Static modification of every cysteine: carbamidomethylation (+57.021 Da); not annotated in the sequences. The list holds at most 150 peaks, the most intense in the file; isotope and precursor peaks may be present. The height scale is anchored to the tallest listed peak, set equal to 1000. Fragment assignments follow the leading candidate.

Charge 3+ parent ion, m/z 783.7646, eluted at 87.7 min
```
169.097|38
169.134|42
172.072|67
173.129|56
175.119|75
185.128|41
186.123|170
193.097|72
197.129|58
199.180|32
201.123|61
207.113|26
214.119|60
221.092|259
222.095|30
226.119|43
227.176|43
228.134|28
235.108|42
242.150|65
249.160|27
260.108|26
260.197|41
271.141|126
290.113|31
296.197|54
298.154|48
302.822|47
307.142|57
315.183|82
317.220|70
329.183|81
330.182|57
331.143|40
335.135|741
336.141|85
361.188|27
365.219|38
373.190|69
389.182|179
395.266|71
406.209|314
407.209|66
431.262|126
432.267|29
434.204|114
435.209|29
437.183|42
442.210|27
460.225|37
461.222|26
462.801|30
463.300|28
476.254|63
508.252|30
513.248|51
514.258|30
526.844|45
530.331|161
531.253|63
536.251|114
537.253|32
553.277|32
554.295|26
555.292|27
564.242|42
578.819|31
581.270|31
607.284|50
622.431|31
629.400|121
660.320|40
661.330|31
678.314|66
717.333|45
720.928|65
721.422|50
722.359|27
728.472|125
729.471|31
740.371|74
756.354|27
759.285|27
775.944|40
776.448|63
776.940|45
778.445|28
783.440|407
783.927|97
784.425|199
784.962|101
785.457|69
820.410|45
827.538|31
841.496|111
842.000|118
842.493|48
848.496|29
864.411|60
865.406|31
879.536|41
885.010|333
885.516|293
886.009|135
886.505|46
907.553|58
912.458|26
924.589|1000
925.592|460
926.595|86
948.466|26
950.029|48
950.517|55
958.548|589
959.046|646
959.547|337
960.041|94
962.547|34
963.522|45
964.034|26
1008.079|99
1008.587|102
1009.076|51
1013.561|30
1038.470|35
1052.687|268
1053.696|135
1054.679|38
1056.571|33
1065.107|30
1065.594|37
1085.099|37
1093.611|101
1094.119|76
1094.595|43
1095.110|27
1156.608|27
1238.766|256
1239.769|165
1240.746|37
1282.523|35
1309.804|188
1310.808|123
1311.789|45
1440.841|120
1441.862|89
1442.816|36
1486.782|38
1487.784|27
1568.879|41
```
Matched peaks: 260.197 [y2 +LK], 317.220 [y3 +G], 431.262 [y4 +N], 530.331 [y5 +V], 629.400 [y6 +V], 728.472 [y7 +V], 827.538 [y8 +V], 924.589 [y9 +P], 462.801 [y9²⁺], 1052.687 [y10 +K], 526.844 [y10²⁺], 1238.766 [y11 +W], 1309.804 [y12 +A], 1440.841 [y13 +M], 720.928 [y13²⁺], 841.496 [y15²⁺ +LQ], 885.010 [y16²⁺ +S], 958.548 [y17²⁺ +F], 1008.079 [y18²⁺ +V], 1065.107 [y19²⁺ +N], 1093.611 [y20²⁺ +G], 221.092 [b2 +YG], 335.135 [b3 +N], 434.204 [b4 +V], 581.270 [b5 +F], 907.553 [y9-NH3], 776.448 [y14-NH3²⁺], 950.029 [y17-NH3²⁺], 1085.099 [y20-NH3²⁺], 564.242 [b5-NH3], 193.097 [a2], 307.142 [a3], 406.209 [a4], 553.277 [a5], 169.134 [int. PV-CO], 172.072 [int. GN], 173.129 [int. SL-CO], 186.123 [int. NV-CO], 197.129 [int. PV], 201.123 [int. SL], 207.113 [int. FS-CO], 214.119 [int. NV], 235.108 [int. FS], 242.150 [int. LQ], 260.108 [int. QM], 271.141 [int. GNV], 296.197 [int. PVV], 315.183 [int. WK], 329.183 [int. SLQ], 331.143 [int. QMA], 361.188 [int. NVF], 373.190 [int. LQM], 395.266 [int. PVVV], 460.225 [int. SLQM], 476.254 [int. FSLQ], 222.095 [b2 13C], 336.141 [b3 13C], 407.209 [a4 13C], 432.267 [y4 13C], 435.209 [b4 13C], 463.300 [y9²⁺ 13C], 729.471 [y7 13C], 842.000 [y15²⁺ 13C], 885.516 [y16²⁺ 13C], 925.592 [y9 13C], 926.595 [y9 13C2], 959.046 [y17²⁺ 13C], 959.547 [y17²⁺ 13C2], 960.041 [y17²⁺ 13C3], 1008.587 [y18²⁺ 13C], 1053.696 [y10 13C], 1094.119 [y20²⁺ 13C], 1239.769 [y11 13C], 1310.808 [y12 13C]
Putative IDs:
  YGNVFSLQMAWKPVVVVNGLK (confidence 0.99)
Modifications: none | Molecular formula: C111H173N27O27S | Calculated monoisotopic mass: 2348.2715 Da | Mass error: +0.2 ppm | Matched intensity: 72% | Bonds covered: 18 of 20 | Taxon: Mus musculus | Measured neutral mass: 2348.272 Da | Order not shown by the fragments: L7-Q8, L20-K21

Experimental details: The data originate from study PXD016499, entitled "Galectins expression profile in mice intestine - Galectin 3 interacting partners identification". Material from Mus musculus was analysed. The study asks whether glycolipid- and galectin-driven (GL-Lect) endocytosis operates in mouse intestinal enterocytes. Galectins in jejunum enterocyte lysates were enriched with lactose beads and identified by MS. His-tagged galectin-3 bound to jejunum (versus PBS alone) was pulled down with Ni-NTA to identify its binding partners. Conditions of this sample: strain: C57BL/6; material: jejunum enterocytes. Peptides were generated by digestion with trypsin. The peptide ions were fragmented by HCD.